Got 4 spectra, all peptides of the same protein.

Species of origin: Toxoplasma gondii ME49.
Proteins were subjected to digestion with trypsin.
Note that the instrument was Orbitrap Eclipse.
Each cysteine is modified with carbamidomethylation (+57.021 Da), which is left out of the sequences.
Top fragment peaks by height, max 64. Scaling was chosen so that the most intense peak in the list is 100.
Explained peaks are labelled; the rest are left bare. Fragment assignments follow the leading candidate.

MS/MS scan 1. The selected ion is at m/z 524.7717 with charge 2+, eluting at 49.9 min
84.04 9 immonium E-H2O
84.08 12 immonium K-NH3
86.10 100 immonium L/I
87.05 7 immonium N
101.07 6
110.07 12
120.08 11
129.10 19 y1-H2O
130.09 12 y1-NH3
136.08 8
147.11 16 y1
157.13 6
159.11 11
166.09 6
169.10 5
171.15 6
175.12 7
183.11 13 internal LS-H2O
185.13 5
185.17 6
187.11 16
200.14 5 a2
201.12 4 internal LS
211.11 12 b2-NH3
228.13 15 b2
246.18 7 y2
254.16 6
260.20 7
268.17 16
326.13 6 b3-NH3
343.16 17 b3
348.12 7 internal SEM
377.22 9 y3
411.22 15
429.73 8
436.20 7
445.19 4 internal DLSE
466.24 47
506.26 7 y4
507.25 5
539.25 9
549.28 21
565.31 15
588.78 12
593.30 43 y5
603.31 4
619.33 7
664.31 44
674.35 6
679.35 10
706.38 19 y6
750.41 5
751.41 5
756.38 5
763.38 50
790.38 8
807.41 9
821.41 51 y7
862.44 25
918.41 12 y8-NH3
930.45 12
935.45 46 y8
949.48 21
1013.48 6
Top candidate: LNDLSEMVK, probability 0.99

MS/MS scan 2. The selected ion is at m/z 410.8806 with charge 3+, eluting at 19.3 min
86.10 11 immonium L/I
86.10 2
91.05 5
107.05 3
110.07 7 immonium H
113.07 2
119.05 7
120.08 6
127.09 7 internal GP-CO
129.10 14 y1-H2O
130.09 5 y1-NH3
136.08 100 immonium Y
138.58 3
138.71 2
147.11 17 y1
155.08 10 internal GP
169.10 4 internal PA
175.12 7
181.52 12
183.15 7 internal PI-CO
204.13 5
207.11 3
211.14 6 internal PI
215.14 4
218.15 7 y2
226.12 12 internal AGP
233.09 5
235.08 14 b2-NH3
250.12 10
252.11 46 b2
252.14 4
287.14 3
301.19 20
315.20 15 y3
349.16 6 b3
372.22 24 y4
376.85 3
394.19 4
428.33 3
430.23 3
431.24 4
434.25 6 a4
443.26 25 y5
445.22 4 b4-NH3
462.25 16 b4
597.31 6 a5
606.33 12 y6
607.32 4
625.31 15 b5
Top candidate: NHPIYYAGPAK, probability 0.99

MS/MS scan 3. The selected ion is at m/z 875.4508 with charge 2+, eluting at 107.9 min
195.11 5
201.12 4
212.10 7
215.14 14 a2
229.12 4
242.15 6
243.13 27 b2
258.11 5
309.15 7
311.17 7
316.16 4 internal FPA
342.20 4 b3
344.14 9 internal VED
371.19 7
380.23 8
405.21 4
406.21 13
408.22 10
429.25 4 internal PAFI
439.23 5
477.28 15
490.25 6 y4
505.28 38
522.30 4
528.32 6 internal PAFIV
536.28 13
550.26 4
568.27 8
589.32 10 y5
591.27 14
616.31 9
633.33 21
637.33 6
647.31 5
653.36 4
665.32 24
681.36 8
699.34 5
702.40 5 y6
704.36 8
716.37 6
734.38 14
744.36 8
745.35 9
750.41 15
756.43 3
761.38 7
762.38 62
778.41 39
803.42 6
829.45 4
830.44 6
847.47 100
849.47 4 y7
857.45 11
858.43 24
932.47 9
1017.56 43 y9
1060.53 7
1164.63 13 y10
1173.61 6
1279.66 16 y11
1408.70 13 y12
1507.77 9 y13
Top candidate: IEVEDFPAFIVIDDK, probability 0.99

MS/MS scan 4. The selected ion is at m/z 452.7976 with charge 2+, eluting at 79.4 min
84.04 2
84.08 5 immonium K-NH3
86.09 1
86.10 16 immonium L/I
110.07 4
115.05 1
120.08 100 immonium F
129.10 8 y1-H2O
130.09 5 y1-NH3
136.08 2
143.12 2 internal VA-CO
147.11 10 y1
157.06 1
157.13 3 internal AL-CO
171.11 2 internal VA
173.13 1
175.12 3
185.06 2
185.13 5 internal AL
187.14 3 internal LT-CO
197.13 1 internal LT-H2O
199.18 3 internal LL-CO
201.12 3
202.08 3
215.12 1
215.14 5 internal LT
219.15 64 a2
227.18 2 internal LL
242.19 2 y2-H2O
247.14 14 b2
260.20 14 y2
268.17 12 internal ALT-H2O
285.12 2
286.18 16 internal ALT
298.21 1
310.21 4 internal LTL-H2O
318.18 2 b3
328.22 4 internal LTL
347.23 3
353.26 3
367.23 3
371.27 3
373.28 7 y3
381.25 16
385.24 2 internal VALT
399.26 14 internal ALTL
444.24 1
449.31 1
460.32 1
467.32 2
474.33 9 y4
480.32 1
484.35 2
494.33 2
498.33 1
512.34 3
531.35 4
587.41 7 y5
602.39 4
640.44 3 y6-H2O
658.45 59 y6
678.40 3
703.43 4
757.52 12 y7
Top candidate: FVALTLLK, probability 0.99

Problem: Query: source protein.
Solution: Fumarate hydratase (TGME49_267330, S8EVV6).

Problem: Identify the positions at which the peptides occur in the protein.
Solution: LNDLSEMVK (250-258), FVALTLLK (315-322), NHPIYYAGPAK (652-662), IEVEDFPAFIVIDDK (752-766).

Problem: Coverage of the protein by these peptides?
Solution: Covered: 43 of 776 residues = 6%.